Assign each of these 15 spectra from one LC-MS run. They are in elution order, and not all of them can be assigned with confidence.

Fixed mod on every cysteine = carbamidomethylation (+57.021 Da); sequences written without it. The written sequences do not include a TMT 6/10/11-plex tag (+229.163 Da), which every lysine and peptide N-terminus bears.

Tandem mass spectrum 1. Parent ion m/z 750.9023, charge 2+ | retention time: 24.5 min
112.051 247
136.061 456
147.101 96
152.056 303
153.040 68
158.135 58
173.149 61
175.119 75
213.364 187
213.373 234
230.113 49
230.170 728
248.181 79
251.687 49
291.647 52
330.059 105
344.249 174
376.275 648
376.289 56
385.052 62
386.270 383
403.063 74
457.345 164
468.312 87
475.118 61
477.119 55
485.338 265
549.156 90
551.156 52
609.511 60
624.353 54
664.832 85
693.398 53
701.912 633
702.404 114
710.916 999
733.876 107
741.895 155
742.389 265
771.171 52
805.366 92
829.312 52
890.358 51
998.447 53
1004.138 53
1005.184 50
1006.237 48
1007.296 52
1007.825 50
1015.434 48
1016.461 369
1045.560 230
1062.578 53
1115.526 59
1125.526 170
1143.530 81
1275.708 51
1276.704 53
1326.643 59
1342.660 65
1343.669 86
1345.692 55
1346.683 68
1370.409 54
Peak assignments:
376.28  y1 +K
805.37  y4 +AY[+79.9663]D
1016.46  y6 +PN
1115.53  y7 +V
386.27  b1 +R
485.34  b2 +V
1125.53  b7
998.45  y6-H2O
468.31  b2-NH3
457.35  a2
701.91  prec-H3PO4++
741.90  prec-H2O++
742.39  prec-NH3++
230.17  whole tag
Peptide call: RVPNAY[+79.9663]DK
P(correct): 0.95
Other possibilities: none close
Theoretical neutral mass: 1499.7903 Da
Share of listed intensity explained: 42%
Cleavages seen: 4 of 7
Species: Homo sapiens
Order taken from the database: P3-N4, A5-D7

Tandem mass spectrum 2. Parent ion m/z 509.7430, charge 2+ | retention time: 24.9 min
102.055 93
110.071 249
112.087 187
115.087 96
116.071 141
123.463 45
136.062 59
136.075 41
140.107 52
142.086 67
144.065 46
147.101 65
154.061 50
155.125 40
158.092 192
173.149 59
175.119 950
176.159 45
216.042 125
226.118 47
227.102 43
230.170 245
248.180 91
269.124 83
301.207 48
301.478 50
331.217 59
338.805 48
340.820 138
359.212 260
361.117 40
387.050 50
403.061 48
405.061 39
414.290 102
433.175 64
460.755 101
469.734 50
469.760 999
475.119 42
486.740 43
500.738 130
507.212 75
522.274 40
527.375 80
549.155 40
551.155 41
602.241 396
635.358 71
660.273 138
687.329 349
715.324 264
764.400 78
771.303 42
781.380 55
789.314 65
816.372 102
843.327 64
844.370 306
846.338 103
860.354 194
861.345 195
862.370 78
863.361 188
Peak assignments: no assignments
Peptide call: no reliable match

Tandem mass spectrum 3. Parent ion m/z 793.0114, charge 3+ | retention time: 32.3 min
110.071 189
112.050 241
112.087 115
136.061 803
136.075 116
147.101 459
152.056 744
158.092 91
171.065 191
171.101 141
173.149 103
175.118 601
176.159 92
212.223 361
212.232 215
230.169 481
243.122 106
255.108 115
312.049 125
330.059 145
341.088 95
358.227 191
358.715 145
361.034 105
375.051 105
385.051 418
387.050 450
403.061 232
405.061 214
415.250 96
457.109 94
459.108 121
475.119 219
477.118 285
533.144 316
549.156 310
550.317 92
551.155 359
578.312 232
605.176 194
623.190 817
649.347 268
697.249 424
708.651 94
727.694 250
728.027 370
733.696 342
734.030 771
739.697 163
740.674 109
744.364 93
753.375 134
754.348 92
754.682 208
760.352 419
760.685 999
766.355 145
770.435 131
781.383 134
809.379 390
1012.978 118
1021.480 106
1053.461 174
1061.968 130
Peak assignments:
175.12  y1 +R
358.23  b1 +Q
415.25  b2 +G
578.31  b3 +Y
649.35  b4 +A
809.38  b5 +C
158.09  y1-NH3
358.72  y4-H2O++
550.32  a3
781.38  a5
760.35  prec-H3PO4+++
110.07  imm(H)
112.09  imm(R-NH3)
136.08  imm(Y)
230.17  whole tag
760.69  prec-H3PO4+++ 13C
Peptide call: QGYACPY[+79.9663]Y[+79.9663]HNSKDR
P(correct): 0.55
Other possibilities: QGYACPYY[+79.9663]HNS[+79.9663]KDR, probability 0.20; QGYACPY[+79.9663]YHNS[+79.9663]KDR, probability 0.15
These differ only in where the modification sits.
Species: Homo sapiens

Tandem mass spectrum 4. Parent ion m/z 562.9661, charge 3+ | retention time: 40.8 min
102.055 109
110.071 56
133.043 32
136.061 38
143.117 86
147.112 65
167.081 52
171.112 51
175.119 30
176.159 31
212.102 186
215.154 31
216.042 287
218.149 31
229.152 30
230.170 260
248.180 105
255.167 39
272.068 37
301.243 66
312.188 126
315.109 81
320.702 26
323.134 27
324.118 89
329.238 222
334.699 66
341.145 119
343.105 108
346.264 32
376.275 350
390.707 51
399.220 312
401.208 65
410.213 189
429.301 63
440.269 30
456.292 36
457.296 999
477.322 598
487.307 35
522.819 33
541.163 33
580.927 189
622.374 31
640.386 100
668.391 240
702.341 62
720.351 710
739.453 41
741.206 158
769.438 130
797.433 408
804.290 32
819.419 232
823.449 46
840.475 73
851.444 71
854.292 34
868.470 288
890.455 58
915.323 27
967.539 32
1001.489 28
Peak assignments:
376.28  y1 +K
477.32  y2 +T
720.35  y3 +Y[+79.9663]
819.42  y4 +V
410.21  y4++
890.46  y5 +A
329.24  b1 +V
457.30  b2 +Q
668.39  b4 +PN
797.43  b5 +E
868.47  b6 +A
967.54  b7 +V
702.34  y3-H2O
401.21  y4-H2O++
1001.49  y6-H2O
440.27  b2-NH3
851.44  b6-NH3
301.24  a1
429.30  a2
769.44  a5
840.48  a6
143.12  internal AV-CO
171.11  internal AV
212.10  internal PN
315.11  internal VY[+79.9663]-CO
323.13  internal PNE-H2O
341.15  internal PNE
343.11  internal VY[+79.9663]
102.06  imm(E)
216.04  imm(Y(ph))
230.17  whole tag
Peptide call: VQPNEAVY[+79.9663]TK
P(correct): 0.99
Other possibilities: none close
Theoretical neutral mass: 1685.8795 Da
Share of listed intensity explained: 75%
Cleavages seen: 8 of 9
Species: Homo sapiens
Order taken from the database: P3-N4

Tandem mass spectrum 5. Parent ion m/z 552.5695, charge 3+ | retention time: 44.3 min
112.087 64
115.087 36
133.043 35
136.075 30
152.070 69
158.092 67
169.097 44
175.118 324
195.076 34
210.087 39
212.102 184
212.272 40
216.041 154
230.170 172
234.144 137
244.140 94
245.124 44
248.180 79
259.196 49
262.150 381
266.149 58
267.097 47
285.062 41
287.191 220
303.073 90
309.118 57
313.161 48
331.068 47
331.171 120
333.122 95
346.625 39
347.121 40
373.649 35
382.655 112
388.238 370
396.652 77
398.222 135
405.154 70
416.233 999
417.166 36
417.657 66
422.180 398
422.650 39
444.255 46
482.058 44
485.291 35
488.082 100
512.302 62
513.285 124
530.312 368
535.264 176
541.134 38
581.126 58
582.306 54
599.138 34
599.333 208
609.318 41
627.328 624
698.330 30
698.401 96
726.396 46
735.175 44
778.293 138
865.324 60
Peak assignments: no assignments
Peptide call: no peptide assigned

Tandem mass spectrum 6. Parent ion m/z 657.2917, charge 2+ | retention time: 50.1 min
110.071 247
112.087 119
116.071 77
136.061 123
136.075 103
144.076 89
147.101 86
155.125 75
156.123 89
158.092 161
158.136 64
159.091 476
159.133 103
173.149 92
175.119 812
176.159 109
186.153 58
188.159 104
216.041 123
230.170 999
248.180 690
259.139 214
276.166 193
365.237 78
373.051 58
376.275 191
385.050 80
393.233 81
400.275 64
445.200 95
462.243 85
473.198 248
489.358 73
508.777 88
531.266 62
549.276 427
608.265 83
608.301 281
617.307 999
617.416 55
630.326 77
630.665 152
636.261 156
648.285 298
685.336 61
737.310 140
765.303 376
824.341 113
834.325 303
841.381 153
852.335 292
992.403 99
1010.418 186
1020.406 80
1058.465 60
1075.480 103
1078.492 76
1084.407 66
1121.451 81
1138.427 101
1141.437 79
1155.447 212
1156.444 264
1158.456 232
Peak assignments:
175.12  y1 +R
276.17  y2 +T
462.24  y3 +W
549.28  y4 +S
841.38  y6 +YE
473.20  b1 +Y[+79.9663]
636.26  b2 +Y
765.30  b3 +E
852.34  b4 +S
158.09  y1-NH3
259.14  y2-NH3
531.27  y4-H2O
834.33  b4-H2O
1020.41  b5-H2O
1121.45  b6-H2O
445.20  a1
608.27  a2
737.31  a3
824.34  a4
608.30  prec-H3PO4++
648.29  prec-H2O++
112.09  imm(R-NH3)
136.08  imm(Y)
159.09  imm(W)
216.04  imm(Y(ph))
230.17  whole tag
Peptide call: Y[+79.9663]YESWTR
P(correct): 0.99
Other possibilities: none close
Theoretical neutral mass: 1312.5692 Da
Share of listed intensity explained: 54%
Cleavages seen: 6 of 6
Species: Homo sapiens
Order taken from the database: none

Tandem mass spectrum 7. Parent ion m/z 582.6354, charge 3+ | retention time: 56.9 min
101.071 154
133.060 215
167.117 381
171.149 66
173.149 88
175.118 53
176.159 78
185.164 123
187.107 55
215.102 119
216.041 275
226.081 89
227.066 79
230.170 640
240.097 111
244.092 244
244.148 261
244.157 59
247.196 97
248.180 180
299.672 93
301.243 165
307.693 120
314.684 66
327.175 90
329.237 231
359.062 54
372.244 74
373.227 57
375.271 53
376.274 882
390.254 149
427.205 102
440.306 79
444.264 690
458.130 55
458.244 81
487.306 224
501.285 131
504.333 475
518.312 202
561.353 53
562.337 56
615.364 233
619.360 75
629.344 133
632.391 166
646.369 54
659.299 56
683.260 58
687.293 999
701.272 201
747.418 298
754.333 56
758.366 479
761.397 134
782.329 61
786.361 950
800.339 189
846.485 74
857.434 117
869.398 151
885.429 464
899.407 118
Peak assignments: no assignments
Peptide call: unknown

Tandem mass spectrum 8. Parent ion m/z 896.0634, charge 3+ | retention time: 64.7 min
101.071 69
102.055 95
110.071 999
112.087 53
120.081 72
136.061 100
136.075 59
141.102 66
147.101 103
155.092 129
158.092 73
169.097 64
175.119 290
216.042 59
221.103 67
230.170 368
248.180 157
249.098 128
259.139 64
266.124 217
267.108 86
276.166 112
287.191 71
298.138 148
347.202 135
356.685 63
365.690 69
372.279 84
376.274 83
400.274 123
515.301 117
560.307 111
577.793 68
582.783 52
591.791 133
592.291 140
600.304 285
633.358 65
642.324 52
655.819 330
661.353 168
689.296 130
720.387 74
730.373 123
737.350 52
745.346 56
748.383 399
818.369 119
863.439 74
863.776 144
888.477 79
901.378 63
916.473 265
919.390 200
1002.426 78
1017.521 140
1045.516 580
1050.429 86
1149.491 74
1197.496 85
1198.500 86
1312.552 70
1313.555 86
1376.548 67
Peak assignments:
175.12  y1 +R
276.17  y2 +T
347.20  y3 +A
689.30  y5 +Y[+79.9663]V
919.39  y7 +TE
1376.55  y10 +YFM[+15.9949]
287.19  b1 +G
400.27  b2 +L
560.31  b3 +C
661.35  b4 +T
748.38  b5 +S
916.47  b7 +PA
1045.52  b8 +E
591.79  b9++ +H
655.82  b10++ +Q
737.35  b11++ +Y
158.09  y1-NH3
259.14  y2-NH3
901.38  y7-H2O
1002.43  y8-CH4SO
1149.49  y9-CH4SO
1312.55  y10-CH4SO
730.37  b5-H2O
582.78  b9-H2O++
1197.50  b18-NH3++
372.28  a2
633.36  a4
720.39  a5
888.48  a7
1017.52  a8
141.10  internal PA-CO
169.10  internal PA
249.10  internal EH-H2O
266.12  internal HQ
267.11  internal EH
298.14  internal PAE
101.07  imm(Q)
102.06  imm(E)
110.07  imm(H)
112.09  imm(R-NH3)
120.08  imm(F)
136.08  imm(Y)
216.04  imm(Y(ph))
230.17  whole tag
592.29  b9++ 13C
1313.56  y10-CH4SO 13C
Peptide call: GLCTSPAEHQYFM[+15.9949]TEY[+79.9663]VATR
P(correct): 0.99
Other possibilities: none close
Theoretical neutral mass: 2685.1807 Da
Share of listed intensity explained: 79%
Cleavages seen: 15 of 19
Species: Homo sapiens
Order taken from the database: P6-A7, F12-M13, T14-E15, Y16-V17

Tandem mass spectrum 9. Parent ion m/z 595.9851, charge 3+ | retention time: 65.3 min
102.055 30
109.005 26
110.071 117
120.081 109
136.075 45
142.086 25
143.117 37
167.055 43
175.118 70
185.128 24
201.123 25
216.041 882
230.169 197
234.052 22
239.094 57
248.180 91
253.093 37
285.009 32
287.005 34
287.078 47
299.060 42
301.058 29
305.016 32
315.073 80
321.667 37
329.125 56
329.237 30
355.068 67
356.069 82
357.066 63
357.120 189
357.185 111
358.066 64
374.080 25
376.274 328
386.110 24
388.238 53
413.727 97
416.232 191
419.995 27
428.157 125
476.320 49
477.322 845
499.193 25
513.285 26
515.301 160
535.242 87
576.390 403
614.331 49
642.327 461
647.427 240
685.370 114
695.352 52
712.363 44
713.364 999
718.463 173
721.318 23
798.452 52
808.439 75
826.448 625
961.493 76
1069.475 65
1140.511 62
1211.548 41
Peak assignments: no assignments
Peptide call: unknown

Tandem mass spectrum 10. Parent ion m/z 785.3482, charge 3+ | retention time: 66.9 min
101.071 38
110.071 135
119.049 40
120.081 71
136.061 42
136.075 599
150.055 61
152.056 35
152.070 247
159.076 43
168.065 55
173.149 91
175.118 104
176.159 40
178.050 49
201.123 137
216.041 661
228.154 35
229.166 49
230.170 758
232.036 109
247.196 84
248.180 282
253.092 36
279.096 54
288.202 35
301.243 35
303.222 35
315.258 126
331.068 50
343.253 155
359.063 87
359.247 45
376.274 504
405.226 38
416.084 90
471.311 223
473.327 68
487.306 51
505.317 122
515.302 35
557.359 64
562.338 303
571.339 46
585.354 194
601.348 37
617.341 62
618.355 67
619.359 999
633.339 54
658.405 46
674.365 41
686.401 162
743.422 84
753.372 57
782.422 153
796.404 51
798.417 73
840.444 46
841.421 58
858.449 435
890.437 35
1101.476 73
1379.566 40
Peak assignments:
376.27  y1 +K
505.32  y2 +E
562.34  y3 +G
619.36  y4 +G
782.42  y5 +Y
343.25  b1 +I
471.31  b2 +Q
585.35  b3 +N
686.40  b4 +T
743.42  b5 +G
858.45  b6 +D
1101.48  b7 +Y[+79.9663]
359.25  y1-NH3
487.31  y2-H2O
601.35  y4-H2O
840.44  b6-H2O
841.42  b6-NH3
315.26  a1
557.36  a3
658.41  a4
159.08  internal TG
331.07  internal DY[+79.9663]-CO
359.06  internal DY[+79.9663]
416.08  internal GDY[+79.9663]
101.07  imm(Q)
136.08  imm(Y)
216.04  imm(Y(ph))
230.17  whole tag
Peptide call: IQNTGDY[+79.9663]Y[+79.9663]DLYGGEK
P(correct): 0.85
Other possibilities: IQNTGDY[+79.9663]YDLY[+79.9663]GGEK, probability 0.10
These differ only in where the modification sits.
Theoretical neutral mass: 2353.0322 Da
Share of listed intensity explained: 71%
Cleavages seen: 12 of 14
Species: Homo sapiens
Order taken from the database: Y8-L10

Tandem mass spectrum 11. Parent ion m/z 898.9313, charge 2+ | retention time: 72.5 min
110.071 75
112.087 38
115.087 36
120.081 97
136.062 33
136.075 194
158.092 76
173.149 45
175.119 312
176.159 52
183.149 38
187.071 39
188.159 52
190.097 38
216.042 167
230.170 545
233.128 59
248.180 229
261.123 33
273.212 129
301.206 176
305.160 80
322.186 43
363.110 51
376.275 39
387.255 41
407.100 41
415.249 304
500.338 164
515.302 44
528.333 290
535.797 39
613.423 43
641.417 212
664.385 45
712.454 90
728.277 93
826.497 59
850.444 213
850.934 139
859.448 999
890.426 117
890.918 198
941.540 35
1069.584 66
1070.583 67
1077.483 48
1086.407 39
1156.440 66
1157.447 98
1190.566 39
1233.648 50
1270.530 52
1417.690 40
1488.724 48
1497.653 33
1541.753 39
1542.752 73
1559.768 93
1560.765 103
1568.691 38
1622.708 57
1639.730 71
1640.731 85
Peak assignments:
175.12  y1 +R
322.19  y2 +F
728.28  y4 +Y[+79.9663]Y
1156.44  y8
301.21  b1 +A
415.25  b2 +N
528.33  b3 +L
641.42  b4 +L
712.45  b5 +A
826.50  b6 +N
1069.58  b8 +NE
158.09  y1-NH3
305.16  y2-NH3
273.21  a1
387.26  a2
500.34  a3
613.42  a4
112.09  imm(R-NH3)
120.08  imm(F)
136.08  imm(Y)
216.04  imm(Y(ph))
230.17  whole tag
1070.58  b8 13C
Peptide call: ANLLANNEY[+79.9663]YFR
P(correct): 0.60
Other possibilities: ANLLANNEYY[+79.9663]FR, probability 0.35
These differ only in where the modification sits.
Species: Homo sapiens

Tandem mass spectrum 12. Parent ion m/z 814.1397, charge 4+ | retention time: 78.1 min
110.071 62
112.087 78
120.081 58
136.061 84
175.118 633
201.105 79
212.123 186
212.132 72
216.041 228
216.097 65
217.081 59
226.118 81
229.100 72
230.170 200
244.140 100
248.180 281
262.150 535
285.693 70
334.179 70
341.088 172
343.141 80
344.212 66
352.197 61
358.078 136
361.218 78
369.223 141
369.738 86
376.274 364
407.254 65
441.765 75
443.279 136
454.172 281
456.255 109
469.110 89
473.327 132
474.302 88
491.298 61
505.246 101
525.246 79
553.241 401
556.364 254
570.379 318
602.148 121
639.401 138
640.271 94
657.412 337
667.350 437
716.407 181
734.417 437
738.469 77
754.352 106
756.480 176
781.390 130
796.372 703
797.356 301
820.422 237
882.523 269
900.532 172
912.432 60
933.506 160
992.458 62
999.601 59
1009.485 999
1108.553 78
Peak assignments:
175.12  y1 +R
369.22  y3 +PP
456.26  y4 +S
667.35  y6 +PN
334.18  y6++
781.39  y7 +N
912.43  y8 +M
1009.49  y9 +P
505.25  y9++
1108.55  y10 +V
344.21  b1 +N
443.28  b2 +V
556.36  b3 +L
657.41  b4 +T
756.48  b5 +V
900.53  b7 +GS
999.60  b8 +V
352.20  y3-NH3
992.46  y9-NH3
639.40  b4-H2O
738.47  b5-H2O
882.52  b7-H2O
343.14  internal PMN
602.15  internal DENY[+79.9663]
112.09  imm(R-NH3)
216.04  imm(Y(ph))
230.17  whole tag
Peptide call: NVLTVGSVSSEELDENY[+79.9663]VPMNPNSPPR
P(correct): 0.80
Other possibilities: NVLTVGSVS[+79.9663]SEELDENYVPMNPNSPPR, probability 0.10; NVLTVGSVSS[+79.9663]EELDENYVPMNPNSPPR, probability 0.05
These differ only in where the modification sits.
Species: Homo sapiens

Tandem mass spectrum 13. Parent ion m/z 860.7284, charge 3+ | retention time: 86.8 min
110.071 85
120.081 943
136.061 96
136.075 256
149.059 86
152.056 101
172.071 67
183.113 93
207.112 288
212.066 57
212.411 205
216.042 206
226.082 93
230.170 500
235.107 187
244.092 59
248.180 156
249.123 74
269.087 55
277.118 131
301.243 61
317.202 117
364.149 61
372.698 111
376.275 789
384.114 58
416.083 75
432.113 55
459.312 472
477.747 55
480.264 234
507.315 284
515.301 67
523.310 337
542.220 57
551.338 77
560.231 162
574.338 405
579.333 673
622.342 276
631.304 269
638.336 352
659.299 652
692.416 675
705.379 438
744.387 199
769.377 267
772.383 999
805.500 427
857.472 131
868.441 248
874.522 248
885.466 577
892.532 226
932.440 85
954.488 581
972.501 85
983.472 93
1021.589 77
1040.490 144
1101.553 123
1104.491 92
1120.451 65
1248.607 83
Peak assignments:
376.28  y1 +K
523.31  y2 +M[+15.9949]
638.34  y3 +D
769.38  y4 +M
932.44  y5 +Y
1104.49  y7 +GD
317.20  b1 +S
560.23  b2 +Y[+79.9663]
659.30  b3 +V
772.38  b4 +I
885.47  b5 +L
972.50  b6 +S
1248.61  b8 +FE
459.31  y2-CH4SO
574.34  y3-CH4SO
705.38  y4-CH4SO
868.44  y5-CH4SO
983.47  y6-CH4SO
1040.49  y7-CH4SO
542.22  b2-H2O
954.49  b6-H2O
1101.55  b7-H2O
631.30  a3
744.39  a4
857.47  a5
172.07  internal NG
207.11  internal SF-CO
226.08  internal EN-H2O
235.11  internal SF
244.09  internal EN
249.12  internal FE-CO
277.12  internal FE
364.15  internal SFE
120.08  imm(F)
136.08  imm(Y)
216.04  imm(Y(ph))
230.17  whole tag
Peptide call: SY[+79.9663]VILSFENNGDYMDM[+15.9949]K
P(correct): 0.55
Other possibilities: SY[+79.9663]VILSFENNGDYM[+15.9949]DMK, probability 0.40
These differ only in where the modification sits.
Species: Homo sapiens

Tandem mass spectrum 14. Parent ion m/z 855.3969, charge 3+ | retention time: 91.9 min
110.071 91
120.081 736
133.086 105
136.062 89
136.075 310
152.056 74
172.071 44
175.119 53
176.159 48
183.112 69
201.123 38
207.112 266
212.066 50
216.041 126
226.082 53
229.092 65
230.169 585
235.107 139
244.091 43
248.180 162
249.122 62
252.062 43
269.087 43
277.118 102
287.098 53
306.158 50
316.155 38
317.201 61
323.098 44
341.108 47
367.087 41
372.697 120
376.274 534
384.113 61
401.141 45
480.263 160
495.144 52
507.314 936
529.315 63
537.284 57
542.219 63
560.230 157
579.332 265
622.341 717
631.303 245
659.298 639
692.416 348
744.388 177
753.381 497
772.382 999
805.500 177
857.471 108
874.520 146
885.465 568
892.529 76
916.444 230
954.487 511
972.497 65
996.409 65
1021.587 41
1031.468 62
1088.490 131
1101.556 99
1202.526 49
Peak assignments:
376.27  y1 +K
507.31  y2 +M
622.34  y3 +D
753.38  y4 +M
916.44  y5 +Y
1031.47  y6 +D
1088.49  y7 +G
1202.53  y8 +N
317.20  b1 +S
560.23  b2 +Y[+79.9663]
659.30  b3 +V
772.38  b4 +I
885.47  b5 +L
972.50  b6 +S
542.22  b2-H2O
954.49  b6-H2O
1101.56  b7-H2O
631.30  a3
744.39  a4
857.47  a5
172.07  internal NG
183.11  internal LS-H2O
201.12  internal LS
207.11  internal SF-CO
226.08  internal EN-H2O
229.09  internal NN
235.11  internal SF
244.09  internal EN
249.12  internal FE-CO
277.12  internal FE
287.10  internal NGD
401.14  internal NNGD
120.08  imm(F)
136.08  imm(Y)
216.04  imm(Y(ph))
230.17  whole tag
Peptide call: SY[+79.9663]VILSFENNGDYMDMK
P(correct): 0.95
Other possibilities: none close
Theoretical neutral mass: 2563.1782 Da
Share of listed intensity explained: 79%
Cleavages seen: 14 of 16
Species: Homo sapiens
Order taken from the database: F7-N9

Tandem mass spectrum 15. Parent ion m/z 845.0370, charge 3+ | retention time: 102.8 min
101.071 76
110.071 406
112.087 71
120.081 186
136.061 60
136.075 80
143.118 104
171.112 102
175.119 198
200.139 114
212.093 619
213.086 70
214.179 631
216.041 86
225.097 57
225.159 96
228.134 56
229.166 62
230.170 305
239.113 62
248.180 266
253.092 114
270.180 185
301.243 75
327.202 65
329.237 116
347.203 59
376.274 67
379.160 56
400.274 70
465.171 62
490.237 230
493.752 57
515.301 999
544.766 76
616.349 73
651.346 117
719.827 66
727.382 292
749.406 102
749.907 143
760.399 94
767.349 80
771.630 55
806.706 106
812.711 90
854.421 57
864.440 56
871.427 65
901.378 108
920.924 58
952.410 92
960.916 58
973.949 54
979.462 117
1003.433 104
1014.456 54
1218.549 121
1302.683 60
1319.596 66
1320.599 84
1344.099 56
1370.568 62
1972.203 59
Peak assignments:
175.12  y1 +R
347.20  y3 +AT
329.24  b1 +V
400.27  b2 +A
515.30  b3 +D
727.38  b5 +PD
864.44  b6 +H
979.46  b7 +D
490.24  b7++
901.38  y7-H3PO4
1014.46  y8-H3PO4
1218.55  y10-H3PO4
1319.60  y11-H3PO4
960.92  y16-H3PO4++
301.24  a1
465.17  internal DPDH
110.07  imm(H)
112.09  imm(R-NH3)
120.08  imm(F)
136.08  imm(Y)
216.04  imm(Y(ph))
230.17  whole tag
1320.60  y11-H3PO4 13C
Peptide call: VADPDHDHTGFLT[+79.9663]EY[+79.9663]VATR
P(correct): 0.90
Other possibilities: VADPDHDHTGFLTEY[+79.9663]VAT[+79.9663]R, probability 0.10
These differ only in where the modification sits.
Theoretical neutral mass: 2532.0926 Da
Share of listed intensity explained: 46%
Cleavages seen: 8 of 18
Species: Homo sapiens
Order taken from the database: P4-D5, H8-V16, A17-T18

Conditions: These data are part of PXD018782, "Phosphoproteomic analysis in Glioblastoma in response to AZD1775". The sample was sourced from Homo sapiens. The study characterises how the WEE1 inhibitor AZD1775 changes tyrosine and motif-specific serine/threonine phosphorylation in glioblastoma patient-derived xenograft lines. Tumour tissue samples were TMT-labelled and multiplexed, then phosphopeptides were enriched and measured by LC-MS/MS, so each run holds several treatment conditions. Experimental condition: strain: patient-derived xenograft line GBM12; material: glioblastoma xenograft tumour tissue; health: glioblastoma; method: TMT10plex labelling. Enzymatic digestion was performed using trypsin. Frag. method: HCD.